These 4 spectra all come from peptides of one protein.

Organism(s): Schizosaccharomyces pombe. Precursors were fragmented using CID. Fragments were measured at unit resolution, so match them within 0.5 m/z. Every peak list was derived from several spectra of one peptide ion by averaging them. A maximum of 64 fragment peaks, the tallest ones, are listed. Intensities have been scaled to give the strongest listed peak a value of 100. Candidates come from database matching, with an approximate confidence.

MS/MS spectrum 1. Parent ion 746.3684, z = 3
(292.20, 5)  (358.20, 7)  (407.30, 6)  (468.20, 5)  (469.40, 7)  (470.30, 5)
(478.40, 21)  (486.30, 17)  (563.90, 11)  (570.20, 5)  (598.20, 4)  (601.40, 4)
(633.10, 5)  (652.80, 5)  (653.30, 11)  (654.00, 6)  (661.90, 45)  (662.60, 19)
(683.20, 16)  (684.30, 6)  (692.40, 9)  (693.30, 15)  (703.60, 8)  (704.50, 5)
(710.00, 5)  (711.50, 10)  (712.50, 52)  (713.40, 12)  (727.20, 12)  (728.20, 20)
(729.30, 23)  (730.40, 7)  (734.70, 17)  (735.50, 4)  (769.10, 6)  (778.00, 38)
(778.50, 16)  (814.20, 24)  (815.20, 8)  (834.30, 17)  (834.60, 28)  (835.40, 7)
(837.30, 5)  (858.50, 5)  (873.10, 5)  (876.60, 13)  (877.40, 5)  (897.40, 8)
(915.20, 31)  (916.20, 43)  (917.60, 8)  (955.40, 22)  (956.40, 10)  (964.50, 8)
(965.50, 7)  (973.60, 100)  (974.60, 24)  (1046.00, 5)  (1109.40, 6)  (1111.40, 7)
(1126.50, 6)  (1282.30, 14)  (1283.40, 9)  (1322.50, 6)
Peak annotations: y(3) = 358.20, y(4)-H2O = 468.20, y(9)^2+ = 478.40, y(4) = 486.30, y(11)^2+ = 563.90, b(4) = 570.20, y(5) = 601.40, y(13)-H2O^2+ = 652.80, y(13)^2+ = 661.90, b(5) = 683.20, b(5) 13C = 684.30, y(14)^2+ = 712.50, y(7) = 729.30, y(7) 13C = 730.40, y(15)^2+ = 778.00, b(6) = 814.20, b(6) 13C = 815.20, y(16)^2+ = 834.60, y(8) = 858.50, b(16)^2+ = 876.60, b(7)-H2O = 897.40, b(7) = 915.20, y(17)^2+ = 916.20, y(9) = 955.40, y(9) 13C = 956.40, y(18)-H2O^2+ = 964.50, y(18)^2+ = 973.60, b(19)^2+ = 1046.00, y(11)-NH3 = 1109.40, b(9) = 1111.40, y(11) = 1126.50, b(11) = 1282.30, b(11) 13C = 1283.40, y(13) = 1322.50
Candidate: YKDYLMTPVGNPEGADKPNK 99%

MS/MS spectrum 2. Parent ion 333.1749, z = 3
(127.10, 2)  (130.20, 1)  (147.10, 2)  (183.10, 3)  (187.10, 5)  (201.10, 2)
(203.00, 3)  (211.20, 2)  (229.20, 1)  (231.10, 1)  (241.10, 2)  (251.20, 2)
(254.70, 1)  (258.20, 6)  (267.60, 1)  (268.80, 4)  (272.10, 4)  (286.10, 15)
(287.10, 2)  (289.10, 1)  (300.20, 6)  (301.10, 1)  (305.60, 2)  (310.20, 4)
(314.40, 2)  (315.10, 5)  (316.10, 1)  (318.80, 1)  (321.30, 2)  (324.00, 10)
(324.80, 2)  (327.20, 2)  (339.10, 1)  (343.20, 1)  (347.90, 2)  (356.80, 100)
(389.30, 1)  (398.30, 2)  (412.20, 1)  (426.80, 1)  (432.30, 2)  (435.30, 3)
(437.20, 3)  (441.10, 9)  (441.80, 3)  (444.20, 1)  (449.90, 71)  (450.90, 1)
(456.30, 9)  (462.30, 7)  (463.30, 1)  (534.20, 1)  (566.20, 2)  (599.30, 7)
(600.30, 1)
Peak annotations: b(4)^2+ = 268.80, b(2) = 286.10, b(5)-H2O^2+ = 324.00, y(6)^2+ = 356.80, y(7)-H2O^2+ or y(7)-NH3^2+ = 441.10, y(7)^2+ = 449.90, y(4) = 462.30, y(4) 13C = 463.30, y(5) = 599.30, y(5) 13C = 600.30
Candidate: VWIHEGEK 99%

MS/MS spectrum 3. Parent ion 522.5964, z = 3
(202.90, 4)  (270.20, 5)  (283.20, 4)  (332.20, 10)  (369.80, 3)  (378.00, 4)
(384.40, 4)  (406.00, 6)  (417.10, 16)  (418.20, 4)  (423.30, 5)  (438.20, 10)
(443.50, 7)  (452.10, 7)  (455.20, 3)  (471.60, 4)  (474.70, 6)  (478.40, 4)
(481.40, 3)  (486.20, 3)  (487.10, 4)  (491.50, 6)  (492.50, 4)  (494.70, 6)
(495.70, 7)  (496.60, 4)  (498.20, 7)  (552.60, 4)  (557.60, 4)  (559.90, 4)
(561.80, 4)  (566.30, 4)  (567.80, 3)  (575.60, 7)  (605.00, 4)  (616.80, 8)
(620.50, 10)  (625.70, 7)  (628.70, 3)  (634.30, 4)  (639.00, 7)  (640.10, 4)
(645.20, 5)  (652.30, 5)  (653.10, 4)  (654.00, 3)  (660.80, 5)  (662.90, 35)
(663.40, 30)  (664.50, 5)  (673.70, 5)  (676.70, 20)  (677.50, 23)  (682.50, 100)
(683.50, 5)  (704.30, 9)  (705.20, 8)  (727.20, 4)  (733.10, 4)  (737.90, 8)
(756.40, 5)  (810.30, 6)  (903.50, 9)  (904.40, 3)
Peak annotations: b(2) = 202.90, y(6)^2+ = 332.20, y(4) = 417.10, y(4) 13C = 418.20, y(6) = 662.90, y(12)^2+ = 682.50, b(7) = 756.40, y(7) = 810.30, b(8) = 903.50, b(8) 13C = 904.40
Candidate: TTNDKPVFFVFHGG 99%

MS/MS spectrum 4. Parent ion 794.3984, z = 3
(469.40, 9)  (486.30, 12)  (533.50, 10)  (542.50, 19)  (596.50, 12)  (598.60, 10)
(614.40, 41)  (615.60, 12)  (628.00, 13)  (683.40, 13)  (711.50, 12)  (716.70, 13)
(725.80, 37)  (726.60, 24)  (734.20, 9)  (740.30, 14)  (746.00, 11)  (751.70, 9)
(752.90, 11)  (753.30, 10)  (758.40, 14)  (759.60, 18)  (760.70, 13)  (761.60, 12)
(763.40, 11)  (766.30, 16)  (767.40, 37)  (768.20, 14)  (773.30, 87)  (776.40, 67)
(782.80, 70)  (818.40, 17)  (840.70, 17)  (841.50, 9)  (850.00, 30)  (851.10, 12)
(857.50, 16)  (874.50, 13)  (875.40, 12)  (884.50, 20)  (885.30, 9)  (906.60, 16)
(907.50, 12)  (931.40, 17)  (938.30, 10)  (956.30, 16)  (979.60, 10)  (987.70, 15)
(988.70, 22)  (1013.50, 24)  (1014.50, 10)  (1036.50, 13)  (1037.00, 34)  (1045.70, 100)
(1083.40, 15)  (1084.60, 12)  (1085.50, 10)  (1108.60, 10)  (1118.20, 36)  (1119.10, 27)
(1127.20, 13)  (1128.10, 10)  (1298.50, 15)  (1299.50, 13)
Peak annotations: y(4) = 486.30, y(10)^2+ = 542.50, y(5) = 614.40, y(5) 13C = 615.60, y(12)^2+ = 628.00, b(5) = 683.40, y(14)^2+ = 725.80, y(15)^2+ = 776.40, y(16)^2+ = 850.00, y(8) = 857.50, b(16)^2+ = 884.50, y(17)^2+ = 906.60, b(7) = 931.40, y(19)^2+ = 1045.70, y(10) = 1083.40, y(10) 13C = 1084.60, b(20)^2+ = 1118.20, b(11) = 1298.50, b(11) 13C = 1299.50
Candidate: YKDYLM(+15.99)TPVGNPEGADKPNKK 99%

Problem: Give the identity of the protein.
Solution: Fructose-bisphosphate aldolase (fba1, P36580).

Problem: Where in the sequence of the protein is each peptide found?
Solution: TTNDKPVFFVFHGG (253-266), YKDYLMTPVGNPEGADKPNK (306-325), YKDYLMTPVGNPEGADKPNKK (306-326), VWIHEGEK (332-339).

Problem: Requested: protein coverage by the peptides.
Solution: Residues covered: 43; residues in the protein: 358; coverage: 12%.